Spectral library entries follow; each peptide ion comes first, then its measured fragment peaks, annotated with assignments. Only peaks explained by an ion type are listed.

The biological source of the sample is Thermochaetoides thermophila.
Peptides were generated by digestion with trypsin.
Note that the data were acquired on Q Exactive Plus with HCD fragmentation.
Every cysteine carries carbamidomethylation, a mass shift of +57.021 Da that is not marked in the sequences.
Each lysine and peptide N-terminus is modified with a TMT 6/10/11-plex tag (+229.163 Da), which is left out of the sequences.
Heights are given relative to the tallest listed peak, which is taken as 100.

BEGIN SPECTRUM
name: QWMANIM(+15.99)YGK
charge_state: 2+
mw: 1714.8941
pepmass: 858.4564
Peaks
    136.075, 9 = Imm-Y
    159.091, 9 = Imm-W
    230.169, 68 = cleaved tag
    358.228, 19 = b1+
    376.275, 28 = y1+
    433.296, 11 = y2+
    544.306, 11 = b2+
    596.361, 7 = y3+
    675.345, 12 = b3+
    679.397, 12 = y4-CH4SO+
    826.454, 100 = prec-CH4SO++
    860.428, 10 = b5+
    906.519, 5 = y6-CH4SO+
    977.560, 8 = y7-CH4SO+
    1108.604, 6 = y8-CH4SO+
    1294.679, 8 = y9-CH4SO+
END SPECTRUM
How sure: secure

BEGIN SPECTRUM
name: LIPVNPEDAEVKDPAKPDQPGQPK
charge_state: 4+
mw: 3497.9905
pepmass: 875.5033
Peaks
    230.169, 40 = cleaved tag
    315.258, 10 = a1+
    343.253, 45 = b1+
    456.337, 80 = b2+
    473.327, 46 = y2+
    731.436, 10 = y14+++
    738.433, 15 = y5-NH3+
    755.459, 41 = y5+
    766.500, 24 = b5+
    798.131, 37 = y16+++
    802.138, 27 = b16+++
    810.976, 100 = y11++
    836.473, 10 = y17+++
    866.493, 40 = y6-NH3+
    871.002, 14 = prec-H2O++++
    871.251, 21 = prec-NH3++++
    871.501, 33 = prec-NH3++++ isotope
    872.833, 90 = b18+++
    882.517, 11 = b12++
    883.518, 43 = y6+
    911.838, 21 = y19+++
    915.519, 22 = b19+++
    940.031, 81 = b13++
    1009.556, 18 = b22+++
    1015.226, 64 = y22+++
    1095.596, 28 = y8+
    1107.624, 15 = b8+
    1367.256, 10 = y19++
END SPECTRUM
How sure: secure

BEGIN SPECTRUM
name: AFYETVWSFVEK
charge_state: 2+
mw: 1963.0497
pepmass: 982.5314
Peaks
    230.170, 100 = cleaved tag
    273.212, 23 = a1+
    301.206, 57 = b1+
    376.275, 71 = y1+
    420.280, 16 = a2+
    448.274, 54 = b2+
    505.317, 50 = y2+
    583.343, 13 = a3+
    604.386, 30 = y3+
    611.338, 40 = b3+
    712.386, 17 = a4+
    740.380, 67 = b4+
    751.454, 31 = y4+
    813.432, 15 = a5+
    823.418, 14 = b5-H2O+
    838.486, 68 = y5+
    841.428, 74 = b5+
    912.502, 16 = a6+
    922.485, 23 = b6-H2O+
    940.497, 74 = b6+
    973.526, 19 = prec-H2O++
    1024.564, 85 = y6+
    1123.633, 23 = y7+
    1126.578, 28 = b7+
    1195.595, 10 = b8-H2O+
    1213.605, 21 = b8+
    1224.682, 35 = y8+
    1342.662, 16 = b9-H2O+
    1353.719, 20 = y9+
    1459.739, 10 = b10+
    1516.781, 16 = y10+
END SPECTRUM
How sure: secure

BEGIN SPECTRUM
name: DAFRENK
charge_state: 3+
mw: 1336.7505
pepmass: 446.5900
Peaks
    120.081, 25 = Imm-F
    230.170, 100 = cleaved tag
    345.196, 30 = b1+
    376.275, 59 = y1+
    416.234, 46 = b2+
    490.318, 32 = y2+
    497.287, 62 = y6++
    563.301, 26 = b3+
    619.361, 28 = y3+
    702.377, 19 = b4-NH3+
END SPECTRUM
How sure: secure

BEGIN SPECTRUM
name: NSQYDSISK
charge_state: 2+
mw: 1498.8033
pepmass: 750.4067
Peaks
    230.170, 79 = cleaved tag
    316.217, 11 = a1+
    344.212, 38 = b1+
    376.275, 25 = y1+
    403.248, 10 = a2+
    431.244, 22 = b2+
    463.306, 48 = y2+
    531.308, 10 = a3+
    559.302, 36 = b3+
    576.388, 10 = y3+
    663.422, 94 = y4+
    694.370, 10 = a4+
    722.365, 20 = b4+
    741.401, 34 = prec-H2O++
    741.897, 84 = prec-NH3++
    778.449, 36 = y5+
    837.392, 100 = b5+
    924.424, 36 = b6+
    941.513, 29 = y6+
    1009.515, 10 = a7+
    1037.508, 30 = b7+
    1069.575, 15 = y7+
    1124.539, 16 = b8+
    1156.604, 31 = y8+
END SPECTRUM
How sure: secure